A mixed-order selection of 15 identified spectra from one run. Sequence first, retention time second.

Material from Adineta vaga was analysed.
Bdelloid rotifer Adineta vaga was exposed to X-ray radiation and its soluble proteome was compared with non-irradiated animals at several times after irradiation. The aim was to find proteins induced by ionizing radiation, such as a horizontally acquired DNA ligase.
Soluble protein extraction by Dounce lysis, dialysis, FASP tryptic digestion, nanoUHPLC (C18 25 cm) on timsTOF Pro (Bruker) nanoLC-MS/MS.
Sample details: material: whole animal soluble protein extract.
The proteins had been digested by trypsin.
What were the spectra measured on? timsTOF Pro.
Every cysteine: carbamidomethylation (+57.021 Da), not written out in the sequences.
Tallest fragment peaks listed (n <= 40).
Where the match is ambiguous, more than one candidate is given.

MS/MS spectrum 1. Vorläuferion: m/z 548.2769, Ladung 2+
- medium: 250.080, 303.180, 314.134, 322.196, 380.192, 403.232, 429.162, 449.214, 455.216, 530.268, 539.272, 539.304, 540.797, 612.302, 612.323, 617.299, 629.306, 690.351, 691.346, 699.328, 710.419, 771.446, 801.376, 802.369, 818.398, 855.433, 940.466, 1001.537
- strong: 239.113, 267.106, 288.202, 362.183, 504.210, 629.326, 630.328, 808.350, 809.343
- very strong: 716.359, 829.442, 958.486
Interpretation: HELSPEDLR, very strong, 99%
Fragment annotation: 288.202 -> y2+ | 403.232 -> y3+ | 629.326 -> y5+ | 716.359 -> y6+ | 829.442 -> y7+ | 958.486 -> y8+ | 267.106 -> b2+ | 380.192 -> b3+ | 808.350 -> b7+ | 612.302 -> y5-NH3+ | 699.328 -> y6-NH3+ | 940.466 -> y8-H2O+ | 362.183 -> b3-H2O+ | 449.214 -> b4-H2O+ | 239.113 -> a2+ | 539.272 -> p-H2O++ | 314.134 -> internal-SPE | 429.162 -> internal-SPED | 455.216 -> internal-PEDL
RT (min): 24.5

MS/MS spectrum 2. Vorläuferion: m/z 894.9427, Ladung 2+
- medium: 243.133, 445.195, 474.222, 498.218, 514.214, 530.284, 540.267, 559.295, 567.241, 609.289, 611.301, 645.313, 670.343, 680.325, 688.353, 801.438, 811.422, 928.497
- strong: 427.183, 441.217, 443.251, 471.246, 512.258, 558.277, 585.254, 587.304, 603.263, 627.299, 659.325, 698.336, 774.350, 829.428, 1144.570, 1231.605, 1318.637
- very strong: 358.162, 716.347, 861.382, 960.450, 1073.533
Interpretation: LEDLSSAIVSDFAYMK, very strong, 99%
Fragment annotation: 441.217 -> y3+ | 512.258 -> y4+ | 659.325 -> y5+ | 774.350 -> y6+ | 861.382 -> y7+ | 960.450 -> y8+ | 1073.533 -> y9+ | 1144.570 -> y10+ | 1231.605 -> y11+ | 1318.637 -> y12+ | 243.133 -> b2+ | 358.162 -> b3+ | 471.246 -> b4+ | 558.277 -> b5+ | 645.313 -> b6+ | 716.347 -> b7+ | 829.428 -> b8+ | 928.497 -> b9+ | 540.267 -> b5-H2O+ | 627.299 -> b6-H2O+ | 698.336 -> b7-H2O+ | 811.422 -> b8-H2O+ | 443.251 -> a4+ | 530.284 -> a5+ | 688.353 -> a7+ | 801.438 -> a8+ | 445.195 -> internal-EDLS
RT (min): 87.6

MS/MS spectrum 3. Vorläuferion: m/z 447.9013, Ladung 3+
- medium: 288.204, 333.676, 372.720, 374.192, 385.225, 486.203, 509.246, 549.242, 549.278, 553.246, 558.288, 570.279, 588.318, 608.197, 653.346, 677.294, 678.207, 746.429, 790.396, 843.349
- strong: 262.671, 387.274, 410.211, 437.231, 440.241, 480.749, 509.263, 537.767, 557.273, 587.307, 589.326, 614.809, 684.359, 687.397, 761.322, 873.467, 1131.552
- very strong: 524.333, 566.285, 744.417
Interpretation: IPGGGSEGYHVLR, very strong, 99%
Fragment annotation: 288.204 -> y2+ | 387.274 -> y3+ | 524.333 -> y4+ | 262.671 -> y4++ | 687.397 -> y5+ | 744.417 -> y6+ | 873.467 -> y7+ | 437.231 -> y7++ | 480.749 -> y8++ | 509.263 -> y9++ | 537.767 -> y10++ | 1131.552 -> y11+ | 566.285 -> y11++ | 614.809 -> y12++ | 410.211 -> y12+++ | 557.273 -> y11-H2O++
RT (min): 27.5

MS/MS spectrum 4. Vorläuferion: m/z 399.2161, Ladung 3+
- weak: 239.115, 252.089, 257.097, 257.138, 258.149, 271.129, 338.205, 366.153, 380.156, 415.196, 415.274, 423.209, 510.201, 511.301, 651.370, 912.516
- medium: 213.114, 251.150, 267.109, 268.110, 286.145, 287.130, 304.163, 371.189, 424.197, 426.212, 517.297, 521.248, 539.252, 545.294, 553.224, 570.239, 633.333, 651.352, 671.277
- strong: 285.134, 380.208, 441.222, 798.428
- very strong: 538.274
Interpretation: FHLFLPHER, very strong, 99%
Fragment annotation: 304.163 -> y2+ | 441.222 -> y3+ | 538.274 -> y4+ | 651.352 -> y5+ | 798.428 -> y6+ | 285.134 -> b2+ | 545.294 -> b4+ | 423.209 -> y3-H2O+ | 424.197 -> y3-NH3+ | 521.248 -> y4-NH3+ | 380.208 -> b3-H2O+ | 257.138 -> a2+ | 517.297 -> a4+ | 239.115 -> internal-HE-CO | 251.150 -> internal-HL | 267.109 -> internal-HE | 511.301 -> internal-HLFL
RT (min): 37.3

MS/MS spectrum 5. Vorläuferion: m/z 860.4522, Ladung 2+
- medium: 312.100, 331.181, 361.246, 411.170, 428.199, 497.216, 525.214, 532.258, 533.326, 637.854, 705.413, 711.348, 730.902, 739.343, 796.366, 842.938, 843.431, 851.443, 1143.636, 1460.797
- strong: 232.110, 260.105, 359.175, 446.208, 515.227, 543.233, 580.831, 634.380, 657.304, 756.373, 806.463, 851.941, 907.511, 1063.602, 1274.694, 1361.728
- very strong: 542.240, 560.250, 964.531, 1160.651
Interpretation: CVVSNPVGTTATTATLK, very strong, 99%
Fragment annotation: 361.246 -> y3+ | 533.326 -> y5+ | 634.380 -> y6+ | 705.413 -> y7+ | 806.463 -> y8+ | 907.511 -> y9+ | 964.531 -> y10+ | 1063.602 -> y11+ | 1160.651 -> y12+ | 580.831 -> y12++ | 1274.694 -> y13+ | 637.854 -> y13++ | 1361.728 -> y14+ | 1460.797 -> y15+ | 730.902 -> y15++ | 260.105 -> b2+ | 359.175 -> b3+ | 446.208 -> b4+ | 560.250 -> b5+ | 657.304 -> b6+ | 756.373 -> b7+ | 1143.636 -> y12-NH3+ | 428.199 -> b4-H2O+ | 542.240 -> b5-H2O+ | 739.343 -> b7-NH3+ | 796.366 -> b8-NH3+ | 232.110 -> a2+ | 331.181 -> a3+ | 532.258 -> a5+ | 851.443 -> p-H2O++ | 851.941 -> p-NH3++
RT (min): 42.9

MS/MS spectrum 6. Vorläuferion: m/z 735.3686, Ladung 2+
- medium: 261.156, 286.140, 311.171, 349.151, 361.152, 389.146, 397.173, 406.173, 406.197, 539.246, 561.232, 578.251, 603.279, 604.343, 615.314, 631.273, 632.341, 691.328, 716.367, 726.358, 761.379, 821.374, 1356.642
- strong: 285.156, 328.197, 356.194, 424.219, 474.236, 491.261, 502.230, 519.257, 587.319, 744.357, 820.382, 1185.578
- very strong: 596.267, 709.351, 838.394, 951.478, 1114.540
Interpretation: LGNAYLELGDYNK, very strong, 99%
Fragment annotation: 261.156 -> y2+ | 424.219 -> y3+ | 539.246 -> y4+ | 596.267 -> y5+ | 709.351 -> y6+ | 838.394 -> y7+ | 951.478 -> y8+ | 1114.540 -> y9+ | 1185.578 -> y10+ | 1356.642 -> y12+ | 285.156 -> b3+ | 356.194 -> b4+ | 519.257 -> b5+ | 632.341 -> b6+ | 761.379 -> b7+ | 578.251 -> y5-H2O+ | 820.382 -> y7-H2O+ | 821.374 -> y7-NH3+ | 502.230 -> b5-NH3+ | 615.314 -> b6-NH3+ | 744.357 -> b7-NH3+ | 328.197 -> a4+ | 491.261 -> a5+ | 604.343 -> a6+ | 726.358 -> p-H2O++ | 286.140 -> internal-LGD | 349.151 -> internal-NAY | 406.173 -> internal-GNAY | 406.197 -> internal-YLE
RT (min): 53.8

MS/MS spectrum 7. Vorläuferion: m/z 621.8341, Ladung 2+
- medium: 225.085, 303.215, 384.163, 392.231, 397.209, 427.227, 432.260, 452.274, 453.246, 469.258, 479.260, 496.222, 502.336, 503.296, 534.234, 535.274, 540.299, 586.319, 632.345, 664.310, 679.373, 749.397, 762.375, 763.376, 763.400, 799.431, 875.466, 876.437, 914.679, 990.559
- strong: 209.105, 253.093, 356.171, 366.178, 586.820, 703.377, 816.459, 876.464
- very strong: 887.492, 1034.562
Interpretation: AHFALAEAEKR, very strong, 99%
Fragment annotation: 303.215 -> y2+ | 432.260 -> y3+ | 503.296 -> y4+ | 632.345 -> y5+ | 703.377 -> y6+ | 816.459 -> y7+ | 887.492 -> y8+ | 1034.562 -> y9+ | 586.319 -> y10++ | 209.105 -> b2+ | 356.171 -> b3+ | 540.299 -> b5+ | 799.431 -> y7-NH3+ | 397.209 -> b8-H2O++ | 469.258 -> internal-HFAL | 586.820 -> y10++ M+1
RT (min): 13.6

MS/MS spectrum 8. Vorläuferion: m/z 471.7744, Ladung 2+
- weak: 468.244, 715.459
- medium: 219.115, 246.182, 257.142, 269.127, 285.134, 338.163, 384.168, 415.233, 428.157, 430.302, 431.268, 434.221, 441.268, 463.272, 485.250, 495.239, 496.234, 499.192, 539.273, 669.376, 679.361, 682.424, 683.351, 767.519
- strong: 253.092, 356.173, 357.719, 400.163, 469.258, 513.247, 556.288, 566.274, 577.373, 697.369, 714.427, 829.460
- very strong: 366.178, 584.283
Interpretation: LDHFAIVK, very strong, 99%
Fragment annotation: 246.182 -> y2+ | 430.302 -> y4+ | 577.373 -> y5+ | 714.427 -> y6+ | 357.719 -> y6++ | 829.460 -> y7+ | 415.233 -> y7++ | 366.178 -> b3+ | 513.247 -> b4+ | 584.283 -> b5+ | 697.369 -> b6+ | 495.239 -> b4-H2O+ | 566.274 -> b5-H2O+ | 679.361 -> b6-H2O+ | 485.250 -> a4+ | 556.288 -> a5+ | 669.376 -> a6+ | 219.115 -> internal-FA | 253.092 -> internal-DH | 257.142 -> internal-HF-CO | 285.134 -> internal-HF | 356.173 -> internal-HFA | 400.163 -> internal-DHF | 431.268 -> internal-FAIV | 469.258 -> internal-HFAI
RT (min): 28.9

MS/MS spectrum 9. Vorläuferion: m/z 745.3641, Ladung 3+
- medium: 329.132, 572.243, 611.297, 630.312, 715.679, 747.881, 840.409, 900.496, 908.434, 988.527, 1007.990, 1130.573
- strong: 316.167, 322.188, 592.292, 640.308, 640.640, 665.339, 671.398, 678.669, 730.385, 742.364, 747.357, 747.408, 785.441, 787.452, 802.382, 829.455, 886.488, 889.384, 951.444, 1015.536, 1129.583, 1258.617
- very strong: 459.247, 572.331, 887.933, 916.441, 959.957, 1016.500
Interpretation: AMLSGPGQYAENETNVIHFR, very strong, 99%
Fragment annotation: 322.188 -> y2+ | 459.247 -> y3+ | 572.331 -> y4+ | 671.398 -> y5+ | 785.441 -> y6+ | 886.488 -> y7+ | 1015.536 -> y8+ | 1129.583 -> y9+ | 1258.617 -> y10+ | 665.339 -> y11++ | 887.933 -> y15++ | 916.441 -> y16++ | 959.957 -> y17++ | 640.308 -> y17+++ | 1016.500 -> y18++ | 316.167 -> b3+ | 742.364 -> b8+ | 802.382 -> y13-NH3++ | 951.444 -> y17-NH3++ | 1007.990 -> y18-NH3++ | 640.640 -> y17+++ M+1
RT (min): 59.2

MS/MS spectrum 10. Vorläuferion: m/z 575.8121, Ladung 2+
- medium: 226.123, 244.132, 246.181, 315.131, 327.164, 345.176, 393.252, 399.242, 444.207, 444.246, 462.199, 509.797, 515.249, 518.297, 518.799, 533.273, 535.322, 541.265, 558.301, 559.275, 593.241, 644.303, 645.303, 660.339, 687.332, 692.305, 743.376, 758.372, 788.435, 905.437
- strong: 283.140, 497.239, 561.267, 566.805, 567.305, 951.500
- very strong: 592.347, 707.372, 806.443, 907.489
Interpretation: DKTVDGAAFVK, very strong, 99%
Fragment annotation: 246.181 -> y2+ | 393.252 -> y3+ | 535.322 -> y5+ | 592.347 -> y6+ | 707.372 -> y7+ | 806.443 -> y8+ | 907.489 -> y9+ | 518.297 -> y10++ | 244.132 -> b2+ | 345.176 -> b3+ | 444.246 -> b4+ | 559.275 -> b5+ | 687.332 -> b7+ | 758.372 -> b8+ | 905.437 -> b9+ | 788.435 -> y8-H2O+ | 226.123 -> b2-H2O+ | 327.164 -> b3-H2O+ | 541.265 -> b5-H2O+ | 566.805 -> p-H2O++ | 567.305 -> p-NH3++ | 315.131 -> internal-DGAA
RT (min): 23.9

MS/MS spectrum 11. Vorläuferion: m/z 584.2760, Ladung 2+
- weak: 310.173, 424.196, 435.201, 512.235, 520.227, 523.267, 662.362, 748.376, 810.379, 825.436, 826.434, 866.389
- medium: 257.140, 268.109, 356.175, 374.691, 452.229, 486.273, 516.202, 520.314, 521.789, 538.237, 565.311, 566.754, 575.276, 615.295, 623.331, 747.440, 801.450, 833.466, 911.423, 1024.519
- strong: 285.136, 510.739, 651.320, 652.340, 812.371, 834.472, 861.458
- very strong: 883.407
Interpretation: FHACSLNYR, very strong, 98%
Fragment annotation: 452.229 -> y3+ | 565.311 -> y4+ | 652.340 -> y5+ | 812.371 -> y6+ | 883.407 -> y7+ | 510.739 -> y8++ | 285.136 -> b2+ | 356.175 -> b3+ | 516.202 -> b4+ | 435.201 -> y3-NH3+ | 866.389 -> y7-NH3+ | 257.140 -> a2+ | 575.276 -> p-H2O++
RT (min): 19.0

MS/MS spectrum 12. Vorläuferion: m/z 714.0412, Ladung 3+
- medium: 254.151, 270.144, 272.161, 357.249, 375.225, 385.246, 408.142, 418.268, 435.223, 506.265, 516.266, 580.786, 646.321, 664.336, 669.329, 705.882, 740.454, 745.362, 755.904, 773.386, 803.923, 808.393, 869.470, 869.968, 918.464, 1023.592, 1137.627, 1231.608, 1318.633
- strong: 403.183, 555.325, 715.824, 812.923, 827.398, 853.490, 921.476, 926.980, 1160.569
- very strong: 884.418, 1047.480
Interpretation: SSIDINTSNANGLNALHLASK, very strong, 99%
Fragment annotation: 418.268 -> y4+ | 555.325 -> y5+ | 853.490 -> y8+ | 1023.592 -> y10+ | 1137.627 -> y11+ | 755.904 -> y15++ | 812.923 -> y16++ | 869.470 -> y17++ | 926.980 -> y18++ | 403.183 -> b4+ | 516.266 -> b5+ | 918.464 -> b18++ | 803.923 -> y16-H2O++ | 270.144 -> b3-H2O+ | 254.151 -> internal-LAS-H2O | 272.161 -> internal-LAS | 869.968 -> y17++ M+1
RT (min): 56.5

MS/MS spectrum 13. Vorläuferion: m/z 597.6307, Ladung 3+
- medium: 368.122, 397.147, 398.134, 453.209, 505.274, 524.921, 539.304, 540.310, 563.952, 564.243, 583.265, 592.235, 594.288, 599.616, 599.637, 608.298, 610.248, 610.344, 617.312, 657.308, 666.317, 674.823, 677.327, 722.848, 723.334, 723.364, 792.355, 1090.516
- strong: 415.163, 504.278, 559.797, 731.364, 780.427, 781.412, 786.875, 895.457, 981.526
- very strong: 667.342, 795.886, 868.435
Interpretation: TVELDDHLSGNAVQHR, very strong, 99%
Fragment annotation: 539.304 -> y4+ | 610.344 -> y5+ | 781.412 -> y7+ | 868.435 -> y8+ | 981.526 -> y9+ | 559.797 -> y10++ | 617.312 -> y11++ | 674.823 -> y12++ | 731.364 -> y13++ | 795.886 -> y14++ | 563.952 -> y15+++ | 608.298 -> y11-H2O++ | 666.317 -> y12-NH3++ | 722.848 -> y13-NH3++ | 786.875 -> y14-H2O++ | 792.355 -> b7-H2O+ | 368.122 -> internal-DDH | 453.209 -> internal-DHLS
RT (min): 27.9

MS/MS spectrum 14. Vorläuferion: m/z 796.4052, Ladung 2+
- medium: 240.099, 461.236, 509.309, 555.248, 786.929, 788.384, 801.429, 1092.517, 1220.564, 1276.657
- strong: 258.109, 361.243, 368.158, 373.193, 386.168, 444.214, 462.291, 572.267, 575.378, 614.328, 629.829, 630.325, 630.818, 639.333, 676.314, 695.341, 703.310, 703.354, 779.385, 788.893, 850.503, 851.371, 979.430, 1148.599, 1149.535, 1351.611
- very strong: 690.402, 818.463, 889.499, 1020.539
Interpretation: SVEQQMAQDLTLTK, very strong, 99%
Fragment annotation: 361.243 -> y3+ | 462.291 -> y4+ | 575.378 -> y5+ | 690.402 -> y6+ | 818.463 -> y7+ | 889.499 -> y8+ | 1020.539 -> y9+ | 1148.599 -> y10+ | 1276.657 -> y11+ | 703.354 -> y12++ | 572.267 -> b5+ | 703.310 -> b6+ | 801.429 -> y7-NH3+ | 629.829 -> y11-H2O++ | 630.325 -> y11-NH3++ | 240.099 -> internal-EQ-H2O | 258.109 -> internal-EQ | 368.158 -> internal-EQQ-H2O | 386.168 -> internal-EQQ
RT (min): 55.1

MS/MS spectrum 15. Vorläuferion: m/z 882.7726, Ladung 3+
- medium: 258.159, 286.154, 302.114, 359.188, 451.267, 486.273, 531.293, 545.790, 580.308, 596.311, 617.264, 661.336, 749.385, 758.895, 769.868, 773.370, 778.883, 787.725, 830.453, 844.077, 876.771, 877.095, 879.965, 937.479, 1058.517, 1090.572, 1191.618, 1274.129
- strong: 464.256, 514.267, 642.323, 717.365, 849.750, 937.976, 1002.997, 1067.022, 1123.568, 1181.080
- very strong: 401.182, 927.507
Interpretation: VWDLQMDNKPVETYPIHEYLR, very strong, 99%
Fragment annotation: 451.267 -> y3+ | 580.308 -> y4+ | 717.365 -> y5+ | 359.188 -> y5++ | 830.453 -> y6+ | 927.507 -> y7+ | 464.256 -> y7++ | 1090.572 -> y8+ | 545.790 -> y8++ | 1191.618 -> y9+ | 596.311 -> y9++ | 758.895 -> y12++ | 879.965 -> y14++ | 937.479 -> y15++ | 1002.997 -> y16++ | 1067.022 -> y17++ | 1123.568 -> y18++ | 749.385 -> y18+++ | 1181.080 -> y19++ | 787.725 -> y19+++ | 1274.129 -> y20++ | 849.750 -> y20+++ | 286.154 -> b2+ | 401.182 -> b3+ | 514.267 -> b4+ | 642.323 -> b5+ | 773.370 -> b6+ | 778.883 -> b13++ | 1058.517 -> y17-NH3++ | 769.868 -> b13-H2O++ | 258.159 -> a2+ | 486.273 -> a4+ | 876.771 -> p-H2O+++ | 877.095 -> p-NH3+++ | 302.114 -> internal-WD | 937.976 -> y15++ M+1
RT (min): 69.1